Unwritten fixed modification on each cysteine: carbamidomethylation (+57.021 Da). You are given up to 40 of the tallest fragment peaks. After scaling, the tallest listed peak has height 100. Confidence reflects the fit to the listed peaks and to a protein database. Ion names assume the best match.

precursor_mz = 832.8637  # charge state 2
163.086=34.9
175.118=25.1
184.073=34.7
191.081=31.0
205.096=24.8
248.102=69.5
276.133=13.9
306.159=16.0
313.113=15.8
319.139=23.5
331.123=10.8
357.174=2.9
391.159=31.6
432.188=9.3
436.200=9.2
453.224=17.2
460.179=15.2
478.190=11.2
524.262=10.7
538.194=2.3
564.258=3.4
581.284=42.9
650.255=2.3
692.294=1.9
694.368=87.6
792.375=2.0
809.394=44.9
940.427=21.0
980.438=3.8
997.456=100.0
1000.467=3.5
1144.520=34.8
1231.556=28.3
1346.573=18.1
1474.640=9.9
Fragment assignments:
175.118,y1
306.159,y2
453.224,y3
524.262,y4
581.284,y5
694.368,y6
809.394,y7
940.427,y8
997.456,y9
1144.520,y10
1231.556,y11
1346.573,y12
1474.640,y14
191.081,b1
248.102,b2
319.139,b3
436.200,y3-NH3
564.258,y5-NH3
792.375,y7-NH3
980.438,y9-NH3
650.255,b6-H2O
163.086,a1
205.096,int(FG)
276.133,int(GAF)
331.123,int(GADS)
357.174,int(DLGA)
Leading candidate: (carb)-FGADSFGMDLGAFMR, very likely, 85%
PTMs: carbamylation on the N-terminus; Chemical formula: C73H105N19O22S2; Error: +0.3 ppm; Share of listed intensity explained: 85%; Cleavages seen: 14 of 14; Source protein: Fibrinogen alpha chain (LOC106578169, A0A1S3N9Y0); Protein positions: 453-467

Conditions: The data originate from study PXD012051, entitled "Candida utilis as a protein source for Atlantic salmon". In terms of species, the sample is from Salmo salar. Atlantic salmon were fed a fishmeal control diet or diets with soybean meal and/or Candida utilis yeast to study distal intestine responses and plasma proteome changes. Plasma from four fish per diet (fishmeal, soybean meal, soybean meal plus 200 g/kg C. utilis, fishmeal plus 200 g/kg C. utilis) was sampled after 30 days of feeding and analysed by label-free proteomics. For digestion, trypsin was used. For these measurements the instrument was Q Exactive.